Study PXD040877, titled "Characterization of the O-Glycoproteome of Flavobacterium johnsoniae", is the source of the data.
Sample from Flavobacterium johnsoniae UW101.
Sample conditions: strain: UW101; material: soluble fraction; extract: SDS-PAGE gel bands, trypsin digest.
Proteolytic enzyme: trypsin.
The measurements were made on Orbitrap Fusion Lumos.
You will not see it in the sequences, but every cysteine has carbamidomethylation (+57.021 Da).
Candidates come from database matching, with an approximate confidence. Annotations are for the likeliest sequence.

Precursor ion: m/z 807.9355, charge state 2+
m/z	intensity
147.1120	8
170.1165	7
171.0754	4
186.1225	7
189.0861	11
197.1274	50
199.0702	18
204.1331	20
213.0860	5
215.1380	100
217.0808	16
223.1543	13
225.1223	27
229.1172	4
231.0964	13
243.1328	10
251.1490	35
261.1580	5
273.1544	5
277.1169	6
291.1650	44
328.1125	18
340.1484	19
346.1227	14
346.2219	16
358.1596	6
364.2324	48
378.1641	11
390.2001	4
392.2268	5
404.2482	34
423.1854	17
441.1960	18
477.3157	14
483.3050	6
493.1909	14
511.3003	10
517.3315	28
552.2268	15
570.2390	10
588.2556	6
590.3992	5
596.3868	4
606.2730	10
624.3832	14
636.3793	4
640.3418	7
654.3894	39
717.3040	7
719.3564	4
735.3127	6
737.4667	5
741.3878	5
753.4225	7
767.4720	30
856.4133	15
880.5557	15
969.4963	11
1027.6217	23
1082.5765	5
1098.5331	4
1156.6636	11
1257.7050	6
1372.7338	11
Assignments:
215.1380 a2
364.2324 internal ILH
291.1650 y3
654.3894 y6
251.1490 internal LH
404.2482 y4
767.4720 y7
517.3315 y5
225.1223 b2-H2O
1027.6217 y9
204.1331 y2
340.1484 b3-H2O
328.1125 internal DTE-H2O
441.1960 b4-H2O
199.0702 internal DT-H2O
217.0808 internal DT
880.5557 y8
477.3157 internal ILHL
346.1227 internal DTE
493.1909 internal DTEF
223.1543 internal LH-CO
231.0964 internal TE
1372.7338 y12
189.0861 internal DT-CO
378.1641 internal TEF
1156.6636 y10
511.3003 internal FILH
570.2390 b5-H2O
243.1328 b2
147.1120 y1
186.1225 y2-H2O
717.3040 b6-H2O
1257.7050 y11
735.3127 b6
277.1169 internal EF
358.1596 b3
213.0860 internal TE-H2O
273.1544 y3-H2O
261.1580 internal FI
390.2001 internal EFI
636.3793 y6-H2O
1098.5331 b9
229.1172 internal ID
Top hit: EIDTEFILHLLSGK, 0.99
Mods: none
Elemental formula: C74H119N17O23
Bond coverage: 12 of 13
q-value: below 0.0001
Protein match: 5-formyltetrahydrofolate cyclo-ligase (Fjoh_0724, A5FM16)
Organism: Flavobacterium johnsoniae
Precursor neutral mass: 1613.856 Da
Order taken from the database: E1-I2